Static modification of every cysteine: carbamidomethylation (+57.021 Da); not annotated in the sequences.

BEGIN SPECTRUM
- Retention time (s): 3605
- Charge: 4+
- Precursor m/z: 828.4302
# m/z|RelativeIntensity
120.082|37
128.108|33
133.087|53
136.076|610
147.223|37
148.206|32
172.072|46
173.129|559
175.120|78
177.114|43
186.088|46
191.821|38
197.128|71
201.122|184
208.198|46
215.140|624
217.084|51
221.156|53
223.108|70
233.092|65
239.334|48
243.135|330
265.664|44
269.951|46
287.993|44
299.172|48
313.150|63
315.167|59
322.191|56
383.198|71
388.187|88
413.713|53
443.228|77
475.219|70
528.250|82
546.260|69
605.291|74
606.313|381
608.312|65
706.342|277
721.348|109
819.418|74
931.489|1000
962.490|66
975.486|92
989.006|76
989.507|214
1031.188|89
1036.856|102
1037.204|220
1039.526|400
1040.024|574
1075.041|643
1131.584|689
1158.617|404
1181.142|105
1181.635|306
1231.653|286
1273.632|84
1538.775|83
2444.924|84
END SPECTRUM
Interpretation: ELYSAGNLTVLATDPLLHQDPVQLDFHFR via the M+1 peak
How sure: 0.90
Also possible: none
Formula: C151H229N39O45
Calculated monoisotopic mass: 3308.6830 Da
Protein: Ornithine decarboxylase antizyme 3 (OAZ3, Q9UMX2)
Residues: 98-126
Species: Homo sapiens
Peak identities:
- y15++, 931.489
- y19++, 1131.584
- y18++, 1075.041
- a2+, 215.140
- imm. Y, 136.076
- y17++ iso1, 1040.024
- int. TV-CO, 173.129
- y9+, 1158.617
- y17++, 1039.526
- y4+, 606.313
- b2+, 243.135
- y20++ iso1, 1181.635
- y21++, 1231.653
- y16++ iso1, 989.507
- int. TV, 201.122
- y5+, 721.348
- y20++, 1181.142
- b3-H2O+, 388.187
- y10+, 1273.632
- y12+, 1538.775
- y1+, 175.120
- y16++, 989.006
- int. PV, 197.128
- b4-H2O+, 475.219
- b5-H2O+, 546.260
- y7+, 962.490
- y2+, 322.191
- int. TD, 217.084
- int. GN, 172.072
- imm. F, 120.082

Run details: Biological source: Homo sapiens. Protease for the digest: trypsin. Fragmentation by HCD.